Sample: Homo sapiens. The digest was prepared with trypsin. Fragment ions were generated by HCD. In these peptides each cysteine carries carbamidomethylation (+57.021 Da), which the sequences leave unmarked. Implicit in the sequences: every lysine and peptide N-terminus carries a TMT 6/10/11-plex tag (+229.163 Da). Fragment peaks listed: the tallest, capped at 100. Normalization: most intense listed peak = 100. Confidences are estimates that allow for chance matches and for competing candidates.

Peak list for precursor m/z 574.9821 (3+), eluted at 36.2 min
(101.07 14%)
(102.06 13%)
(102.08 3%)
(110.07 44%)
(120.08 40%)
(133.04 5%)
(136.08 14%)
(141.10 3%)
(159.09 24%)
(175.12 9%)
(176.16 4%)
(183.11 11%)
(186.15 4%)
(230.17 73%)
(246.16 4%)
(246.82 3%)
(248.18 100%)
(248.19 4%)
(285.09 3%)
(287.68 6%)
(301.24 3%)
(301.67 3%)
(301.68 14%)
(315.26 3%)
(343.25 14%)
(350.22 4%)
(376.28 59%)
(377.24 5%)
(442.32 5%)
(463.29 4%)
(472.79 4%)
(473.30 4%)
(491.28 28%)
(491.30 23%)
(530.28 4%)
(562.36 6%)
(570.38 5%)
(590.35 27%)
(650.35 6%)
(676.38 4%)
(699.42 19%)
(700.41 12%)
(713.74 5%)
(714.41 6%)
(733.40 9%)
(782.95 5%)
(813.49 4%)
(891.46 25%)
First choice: FNVWDVGGQDK
Estimated probability: 0.99
Runners-up: none close
PTMs: only the fixed ones; Explained intensity: 51%; Source protein: ADP-ribosylation factor 6 (ARF6, P62330); Organism: Homo sapiens; Neutral mass: 1721.924 Da
Fragment ions: 376.28 [y1]; 491.30 [y2]; 246.16 [y2^2]; 676.38 [y4]; 733.40 [y5]; 377.24 [b1]; 491.28 [b2]; 590.35 [b3]; 891.46 [b5]; 473.30 [y2-H2O]; 301.67 [y3-NH3^2]; 463.29 [a2]; 562.36 [a3]; 101.07 [Q immonium]; 120.08 [F immonium]; 159.09 [W immonium]; 230.17 [cleaved tag]